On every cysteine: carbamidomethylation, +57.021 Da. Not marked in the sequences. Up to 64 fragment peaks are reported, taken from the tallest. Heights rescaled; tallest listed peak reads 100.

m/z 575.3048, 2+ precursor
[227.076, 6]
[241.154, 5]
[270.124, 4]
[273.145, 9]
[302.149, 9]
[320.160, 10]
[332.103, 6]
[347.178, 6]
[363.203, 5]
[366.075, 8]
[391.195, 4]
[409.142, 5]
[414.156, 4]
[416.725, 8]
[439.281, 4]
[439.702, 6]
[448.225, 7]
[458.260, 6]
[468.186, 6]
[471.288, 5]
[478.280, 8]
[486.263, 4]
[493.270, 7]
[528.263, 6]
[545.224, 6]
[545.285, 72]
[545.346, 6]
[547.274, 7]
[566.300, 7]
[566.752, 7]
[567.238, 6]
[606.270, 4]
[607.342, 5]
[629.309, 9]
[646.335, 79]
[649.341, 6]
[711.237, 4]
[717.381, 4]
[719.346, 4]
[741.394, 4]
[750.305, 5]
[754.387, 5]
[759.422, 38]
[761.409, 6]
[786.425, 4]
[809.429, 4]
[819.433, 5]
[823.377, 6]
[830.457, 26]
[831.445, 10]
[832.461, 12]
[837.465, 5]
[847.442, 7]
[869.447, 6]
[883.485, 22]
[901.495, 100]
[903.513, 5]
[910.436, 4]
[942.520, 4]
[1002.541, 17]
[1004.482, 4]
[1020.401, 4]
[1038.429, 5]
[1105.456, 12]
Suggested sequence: FTAALTPLCR (prob. 99%)
PTMs: only the fixed ones; Formula: C51H84N14O14S; Calculated monoisotopic mass: 1148.6012 Da; Error: -5.4 ppm; Cleavages seen: 6 of 9; Taxon: Mus musculus; Residues whose order the peaks leave open: P7-R10
Labelled peaks: 302.149 b3-H2O, 320.160 b3, 363.203 a4, 391.195 b4, 528.263 y4-NH3, 545.285 y4, 566.300 precursor-H2O^2+, 629.309 y5-NH3, 646.335 y5, 759.422 y6, 830.457 y7, 883.485 y8-H2O, 901.495 y8, 1002.541 y9

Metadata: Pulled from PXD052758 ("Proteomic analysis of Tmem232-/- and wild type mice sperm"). Sample: Mus musculus. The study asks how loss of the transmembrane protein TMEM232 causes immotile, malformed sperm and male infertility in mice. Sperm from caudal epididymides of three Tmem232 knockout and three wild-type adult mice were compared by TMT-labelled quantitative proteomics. Conditions of this sample: material: sperm from caudal epididymis; time: 8 weeks old; multiplexed genotypes: Tmem232 knockout and wild type. Digestion protease: trypsin. Instrument: timsTOF Pro. Processing: isotope clusters collapsed and converted to charge 1; other peaks left as measured.